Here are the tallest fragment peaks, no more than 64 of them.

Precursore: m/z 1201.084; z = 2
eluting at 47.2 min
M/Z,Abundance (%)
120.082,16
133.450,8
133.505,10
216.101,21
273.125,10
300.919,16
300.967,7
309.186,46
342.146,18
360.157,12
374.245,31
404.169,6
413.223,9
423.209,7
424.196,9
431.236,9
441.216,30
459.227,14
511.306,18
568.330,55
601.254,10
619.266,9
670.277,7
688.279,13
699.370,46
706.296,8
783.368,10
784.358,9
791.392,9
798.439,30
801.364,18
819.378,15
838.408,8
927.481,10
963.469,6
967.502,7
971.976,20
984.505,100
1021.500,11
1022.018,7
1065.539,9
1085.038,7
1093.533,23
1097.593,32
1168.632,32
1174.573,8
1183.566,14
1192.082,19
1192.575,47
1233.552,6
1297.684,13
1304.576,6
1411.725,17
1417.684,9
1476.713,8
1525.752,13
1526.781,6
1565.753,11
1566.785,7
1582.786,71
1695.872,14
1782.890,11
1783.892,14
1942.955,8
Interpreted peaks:
- y3 +NLK, 374.25
- y4 +H, 511.31
- y5 +G, 568.33
- y6 +M, 699.37
- y7 +V, 798.44
- y8 +E, 927.48
- y9 +G, 984.51
- y10 +I, 1097.59
- y11 +A, 1168.63
- y12 +E, 1297.68
- y13 +N, 1411.73
- y14 +N, 1525.75
- y15 +G, 1582.79
- y16 +I, 1695.87
- y17 +S, 1782.89
- y18 +C(cam), 1942.96
- y18++, 971.98
- y19++ +V, 1021.50
- y21++ +GS, 1093.53
- b2 +SQ, 216.10
- b3 +G, 273.13
- b4 +S, 360.16
- b5 +V, 459.23
- b6 +C(cam), 619.27
- b7 +S, 706.30
- b8 +I, 819.38
- b13, 1304.58
- y15-NH3, 1565.75
- y18-NH3++, 963.47
- b4-H2O, 342.15
- b5-H2O, 441.22
- b6-H2O, 601.25
- b7-H2O, 688.28
- b8-H2O, 801.36
- p-H2O++, 1192.08
- p-NH3++, 1192.58
- int(GSVC(cam)), 404.17
- y17 iso1, 1783.89
Proposed peptide: SQGSVC(cam)SIGNNEAIGEVMGHNLK (prob. 99%)
Modified residues: carbamidomethylation on C6
Theoretical neutral mass: 2400.1162 Da
Share of listed intensity explained: 76%
Backbone bonds with an ion: 19 of 22
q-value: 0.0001
Precursor neutral mass: 2400.153 Da
Residues the ladder does not order: S1-Q2, N21-K23

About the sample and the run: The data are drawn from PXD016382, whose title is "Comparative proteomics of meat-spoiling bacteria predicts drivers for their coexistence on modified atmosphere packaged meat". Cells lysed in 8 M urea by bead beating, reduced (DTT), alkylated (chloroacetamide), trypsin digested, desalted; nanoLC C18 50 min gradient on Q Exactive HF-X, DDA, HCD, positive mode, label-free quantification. Sample details: material: bacterial cells; medium: meat simulation medium; time: exponential growth phase. The protease here was trypsin. For these measurements the instrument was Q Exactive HF-X and fragmentation was done by HCD.